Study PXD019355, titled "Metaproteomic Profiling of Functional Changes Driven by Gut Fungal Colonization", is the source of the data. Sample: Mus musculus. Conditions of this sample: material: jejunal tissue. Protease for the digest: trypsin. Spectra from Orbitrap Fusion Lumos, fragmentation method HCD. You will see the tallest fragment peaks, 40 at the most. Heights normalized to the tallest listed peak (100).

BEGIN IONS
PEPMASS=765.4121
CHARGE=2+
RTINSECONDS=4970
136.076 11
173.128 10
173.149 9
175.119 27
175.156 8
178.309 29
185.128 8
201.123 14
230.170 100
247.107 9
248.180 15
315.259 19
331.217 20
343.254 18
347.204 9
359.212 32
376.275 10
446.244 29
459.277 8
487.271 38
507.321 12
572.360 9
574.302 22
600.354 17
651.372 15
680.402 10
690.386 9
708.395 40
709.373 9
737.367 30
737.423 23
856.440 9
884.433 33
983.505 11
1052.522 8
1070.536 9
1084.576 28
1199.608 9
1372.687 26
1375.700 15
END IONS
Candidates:
  [TMT6plex]-TDQYFVSIATR 99%
Modified residues: a TMT 6/10/11-plex tag on the N-terminus
Chemical formula: C66[13C]4H109N16[15N]O21
Monoisotopic mass: 1528.8088 Da
Precursor error: +0.5 ppm
Share of listed intensity explained: 48%
Bond coverage: 9 of 10
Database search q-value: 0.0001
Protein match: N-acetyltransferase domain-containing protein (Nat8f4, Q8CID2)
Location: 195-205
Protein's organism: Mus musculus
Neutral mass: 1528.810 Da
Order not fixed by the main ion series: A9-T10
Fragment annotation: 230.17 cleaved tag | 884.43 b(5) | 737.37 b(4) | 446.24 b(2) | 1084.58 y(9) | 175.12 y(1) | 574.30 b(3) | 331.22 b(1) | 983.51 b(6) | 136.08 imm(Y) | 856.44 a(5) | 709.37 a(4) | 1199.61 y(10) | 347.20 y(3) | 1070.54 b(7) | 1052.52 b(7)-H2O